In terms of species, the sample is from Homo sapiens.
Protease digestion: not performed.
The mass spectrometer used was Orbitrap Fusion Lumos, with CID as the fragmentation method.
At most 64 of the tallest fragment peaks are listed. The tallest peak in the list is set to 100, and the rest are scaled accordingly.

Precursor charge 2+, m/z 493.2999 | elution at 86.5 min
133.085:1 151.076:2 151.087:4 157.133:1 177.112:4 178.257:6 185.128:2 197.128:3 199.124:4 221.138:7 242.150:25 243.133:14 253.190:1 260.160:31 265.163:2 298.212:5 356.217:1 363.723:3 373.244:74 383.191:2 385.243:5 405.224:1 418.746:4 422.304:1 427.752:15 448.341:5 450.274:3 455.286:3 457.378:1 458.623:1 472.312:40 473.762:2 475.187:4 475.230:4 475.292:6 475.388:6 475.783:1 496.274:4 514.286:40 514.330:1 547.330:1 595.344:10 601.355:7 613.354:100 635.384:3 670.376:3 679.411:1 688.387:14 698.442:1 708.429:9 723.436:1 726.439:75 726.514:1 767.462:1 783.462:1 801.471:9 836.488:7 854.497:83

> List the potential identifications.
ALLSEVIQL
Conf.: 0.99
Not ruled out: nothing close

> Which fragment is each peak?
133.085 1 unknown
151.076 2 unknown
151.087 4 unknown
157.133 1 a2
177.112 4 unknown
178.257 6 unknown
185.128 2 b2
197.128 3 unknown
199.124 4 unknown
221.138 7 unknown
242.150 25 y2-H2O
243.133 14 y2-NH3
253.190 1 unknown
260.160 31 y2
265.163 2 unknown
298.212 5 b3
356.217 1 y3-NH3
363.723 3 unknown
373.244 74 y3
383.191 2 unknown
385.243 5 b4
405.224 1 unknown
418.746 4 unknown
422.304 1 unknown
427.752 15 unknown
448.341 5 unknown
450.274 3 unknown
455.286 3 y4-NH3
457.378 1 unknown
458.623 1 unknown
472.312 40 y4
473.762 2 unknown
475.187 4 unknown
475.230 4 unknown
475.292 6 unknown
475.388 6 unknown
475.783 1 unknown
496.274 4 b5-H2O
514.286 40 b5
514.330 1 unknown
547.330 1 unknown
595.344 10 b6-H2O
601.355 7 y5
613.354 100 b6
635.384 3 unknown
670.376 3 y6-H2O
679.411 1 unknown
688.387 14 y6
698.442 1 a7
708.429 9 b7-H2O
723.436 1 unknown
726.439 75 b7
726.514 1 unknown
767.462 1 unknown
783.462 1 y7-H2O
801.471 9 y7
836.488 7 b8-H2O
854.497 83 b8